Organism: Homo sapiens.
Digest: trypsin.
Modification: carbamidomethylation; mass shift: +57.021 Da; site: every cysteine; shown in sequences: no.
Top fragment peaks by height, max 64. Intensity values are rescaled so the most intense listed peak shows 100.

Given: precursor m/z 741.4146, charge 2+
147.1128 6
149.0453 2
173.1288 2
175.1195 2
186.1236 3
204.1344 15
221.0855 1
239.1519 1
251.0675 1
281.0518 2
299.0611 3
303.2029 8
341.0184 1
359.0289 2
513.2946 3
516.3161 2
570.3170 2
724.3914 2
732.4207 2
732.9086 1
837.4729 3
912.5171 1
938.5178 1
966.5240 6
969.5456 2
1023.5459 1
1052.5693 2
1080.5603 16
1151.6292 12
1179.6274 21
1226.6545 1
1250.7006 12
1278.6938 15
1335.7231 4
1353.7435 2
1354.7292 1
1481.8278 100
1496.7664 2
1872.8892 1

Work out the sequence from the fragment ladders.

The uncharged mass of the precursor at m/z 741.4146 (2+) is 1480.815 Da.

The y ladder begins at 19.018 (water plus a proton) and is read from the C-terminus:
y1 147.1128: +128.0950 = K
y2 204.1344: +57.0216 = G
y3 303.2029: +99.0685 = V
y(n) 516.3161: +213.1132 = a gap consistent with G + R, or N + V
y(n) 912.5171: +396.2010 = residues not identified by this step
y(n) 969.5456: +57.0285 = G
y(n) 1226.6545: +257.1089 = a gap consistent with A + W, or E + Q
Delta mass, final y ion to intact peptide (MH+): 255.17 = a gap consistent with R + V

Reading the b ions from the N-terminus, with a proton (1.007) as the start:
b(n) 513.2946: +512.2873 = residues not identified by this step
b(n) 570.3170: +57.0224 = G
b(n) 724.3914: +154.0744 = a gap consistent with G + P
b(n) 837.4729: +113.0815 = L/I
b(n) 966.5240: +129.0511 = E
b(n) 1023.5459: +57.0219 = G
b(n) 1080.5603: +57.0144 = G
b(n) 1179.6274: +99.0671 = V
b(n) 1278.6938: +99.0664 = V
b(n) 1335.7231: +57.0293 = G
Spacing between the final b ion and MH+ minus water: 128.09 = K

From these steps alone: (255.17 Da)(257.1089 Da)G(154.0744 Da)LEGGVVGK. Any L could be I.

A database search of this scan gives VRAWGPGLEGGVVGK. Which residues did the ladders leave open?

255.17 Da is VR, whose residues add up to 255.170.
257.1089 Da is AW, whose residues add up to 257.116.
154.0744 Da is PG, whose residues add up to 154.074.
Its calculated mass is 1480.815 Da, and the precursor gives 1480.815.

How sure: secure
Matched peaks:
parent	1481.8278
b12	1179.6274
b11	1080.5603
y2	204.1344
b13	1278.6938
a12	1151.6292
a13	1250.7006
y3	303.2029
b9	966.5240
y1	147.1128
b14	1335.7231
y2-H2O	186.1236
b8	837.4729
b4	513.2946
parent-H2O 2+	732.4207
b7	724.3914
y11	969.5456
b5	570.3170
a11	1052.5693
y6	516.3161
y13	1226.6545
parent-NH3 2+	732.9086
b2-NH3	239.1519
b10	1023.5459
a9	938.5178
y10	912.5171